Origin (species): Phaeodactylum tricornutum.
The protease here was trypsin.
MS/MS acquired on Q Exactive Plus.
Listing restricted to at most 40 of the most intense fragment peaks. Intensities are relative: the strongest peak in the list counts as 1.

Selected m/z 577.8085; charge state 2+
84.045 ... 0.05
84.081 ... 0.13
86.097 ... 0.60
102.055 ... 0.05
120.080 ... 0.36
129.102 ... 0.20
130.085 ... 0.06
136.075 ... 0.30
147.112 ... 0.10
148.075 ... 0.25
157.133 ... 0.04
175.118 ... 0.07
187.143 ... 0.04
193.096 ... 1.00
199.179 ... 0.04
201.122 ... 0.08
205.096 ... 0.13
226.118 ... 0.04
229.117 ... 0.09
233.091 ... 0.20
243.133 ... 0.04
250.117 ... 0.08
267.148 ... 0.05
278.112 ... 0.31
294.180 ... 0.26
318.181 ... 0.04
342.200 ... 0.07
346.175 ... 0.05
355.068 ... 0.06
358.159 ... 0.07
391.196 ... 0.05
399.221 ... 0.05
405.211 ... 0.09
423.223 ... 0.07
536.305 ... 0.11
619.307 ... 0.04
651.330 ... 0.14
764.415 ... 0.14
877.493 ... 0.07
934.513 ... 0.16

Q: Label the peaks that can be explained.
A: 193.096: a1 | 86.097: L/I immonium | 120.080: F immonium | 278.112: b2 | 136.075: Y immonium | 294.180: y2 | 129.102: y1-H2O | 934.513: y8 | 651.330: y5 | 764.415: y6 | 84.081: K-NH3 immonium | 536.305: y4 | 147.112: y1 | 229.117: internal ID | 405.211: y3-H2O | 250.117: a2 | 201.122: internal ID-CO | 358.159: internal DLE | 877.493: y7 | 342.200: internal LID | 423.223: y3 | 130.085: y1-NH3 | 102.055: E immonium | 84.045: E-H2O immonium | 391.196: b3 | 399.221: internal GLID | 243.133: internal LE | 619.307: b5

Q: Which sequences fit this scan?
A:
- [Carbamidomethyl]-YGLIDLEFK (0.85)

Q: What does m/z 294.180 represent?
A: m/z 294.180 is labelled y2, which refers to the last 2 residues (FK), charge 1+.

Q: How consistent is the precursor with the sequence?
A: Referenced to the computed m/z of 577.8082, the error is +0.5 ppm.

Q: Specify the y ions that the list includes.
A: y1, y2, y3, y4, y5, y6, y7 and y8.